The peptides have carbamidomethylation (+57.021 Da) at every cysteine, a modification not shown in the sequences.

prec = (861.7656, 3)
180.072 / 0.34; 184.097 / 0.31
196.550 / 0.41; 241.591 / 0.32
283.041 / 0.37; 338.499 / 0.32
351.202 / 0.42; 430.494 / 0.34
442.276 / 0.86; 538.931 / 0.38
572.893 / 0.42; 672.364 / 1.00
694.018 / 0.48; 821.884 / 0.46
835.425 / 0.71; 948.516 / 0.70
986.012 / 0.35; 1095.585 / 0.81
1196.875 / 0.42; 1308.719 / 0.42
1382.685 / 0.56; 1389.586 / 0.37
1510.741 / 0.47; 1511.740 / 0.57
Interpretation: QPGIGGEVTPHQDATFLYTEPLGR
How sure: 90%
Formula: C115H175N31O37
Monoisotopic mass: 2582.2765 Da
Error: -0.6 ppm
Fragment matches: 672.364 y6, 442.276 y4, 1095.585 y9, 835.425 y7, 948.516 y8, 1511.740 y13 13C, 1382.685 y12, 1510.741 y13

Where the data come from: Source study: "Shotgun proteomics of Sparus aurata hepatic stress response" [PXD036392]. The material is from Sparus aurata. Sample details: material: liver; trial: net handling; time: 45 days. Protein digestion was performed with trypsin. Mass spectrometer used: Q Exactive.